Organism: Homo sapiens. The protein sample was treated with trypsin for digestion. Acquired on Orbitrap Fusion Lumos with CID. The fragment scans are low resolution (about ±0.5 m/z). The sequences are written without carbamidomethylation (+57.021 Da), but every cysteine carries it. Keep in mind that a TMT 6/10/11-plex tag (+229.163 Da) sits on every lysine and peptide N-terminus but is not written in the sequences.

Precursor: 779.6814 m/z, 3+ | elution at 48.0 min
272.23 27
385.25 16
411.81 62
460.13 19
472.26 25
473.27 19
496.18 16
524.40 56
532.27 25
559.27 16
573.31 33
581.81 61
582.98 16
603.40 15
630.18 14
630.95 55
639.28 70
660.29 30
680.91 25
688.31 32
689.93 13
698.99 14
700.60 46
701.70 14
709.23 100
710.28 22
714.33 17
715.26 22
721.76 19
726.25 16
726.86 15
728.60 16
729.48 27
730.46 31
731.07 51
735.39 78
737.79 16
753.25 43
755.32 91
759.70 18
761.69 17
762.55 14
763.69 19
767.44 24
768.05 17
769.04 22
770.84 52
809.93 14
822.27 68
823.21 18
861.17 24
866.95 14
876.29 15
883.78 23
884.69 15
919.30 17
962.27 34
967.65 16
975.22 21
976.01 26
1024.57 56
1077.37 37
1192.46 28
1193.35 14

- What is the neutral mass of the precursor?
  2336.022 Da, found by subtracting 1.00728 from the m/z and multiplying the difference by 3.

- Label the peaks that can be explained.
  y2 at 272.23 | y3 at 385.25 | y4 at 472.26 | y5 at 603.40 | y6 at 660.29 | y8 at 861.17 | y9 at 962.27 | y10 at 1077.37 | y11 at 1192.46 | y13++ at 709.23 | b2 at 496.18 | b5 at 753.25 | b8++ at 573.31 | b9++ at 630.95 | b10++ at 688.31 | b5-H2O at 735.39 | b6-H3PO4 at 822.27 | b6-H3PO4++ at 411.81 | b7-H3PO4 at 919.30 | b8-H3PO4++ at 524.40 | b9-H3PO4++ at 581.81 | b10-H3PO4++ at 639.28 | b11-H3PO4++ at 689.93 | b17-H2O++ at 1024.57 | b6-H3PO4 isotope at 823.21 | y11 isotope at 1193.35

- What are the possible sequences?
  EHSGLS(ph)PQDDTNSGMSIPR - fairly high or EHS(ph)GLSPQDDTNSGMSIPR - very low
These differ only in where the modification sits.

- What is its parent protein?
  Nuclear receptor coactivator 1 (NCOA1, Q15788), residues 367 to 385.

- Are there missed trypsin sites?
  None were missed.

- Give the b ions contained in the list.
  b2, b5, b8, b9 and b10.

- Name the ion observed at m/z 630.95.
  The peak at m/z 630.95 is b9++: the first 9 residues (EHSGLSPQD), charge 2+.